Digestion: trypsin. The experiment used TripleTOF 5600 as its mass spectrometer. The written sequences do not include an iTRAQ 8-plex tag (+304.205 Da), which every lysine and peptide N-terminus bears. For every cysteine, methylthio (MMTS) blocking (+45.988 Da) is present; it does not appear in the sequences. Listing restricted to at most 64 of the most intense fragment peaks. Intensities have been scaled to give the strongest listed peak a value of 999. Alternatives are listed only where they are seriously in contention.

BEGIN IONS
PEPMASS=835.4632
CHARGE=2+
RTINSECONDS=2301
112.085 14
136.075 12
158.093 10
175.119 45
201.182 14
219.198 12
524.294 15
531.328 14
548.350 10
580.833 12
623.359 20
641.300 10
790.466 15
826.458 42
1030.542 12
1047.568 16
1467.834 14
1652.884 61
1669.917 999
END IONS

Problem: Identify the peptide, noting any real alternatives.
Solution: SRLEQEIATYR (99%)

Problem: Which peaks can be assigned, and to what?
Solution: {"175.12": "y1", "623.36": "y5", "548.35": "b2", "790.47": "b4", "1047.57": "b6", "524.29": "b6++", "580.83": "b7++", "158.09": "y1-NH3", "531.33": "b2-NH3", "1030.54": "b6-NH3", "826.46": "precursor-H2O++", "1669.92": "precursor", "136.08": "Imm-Y"}

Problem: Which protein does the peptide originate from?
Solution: Keratin, type I cytoskeletal 19 (KRT19, P08727), residues 371 to 381.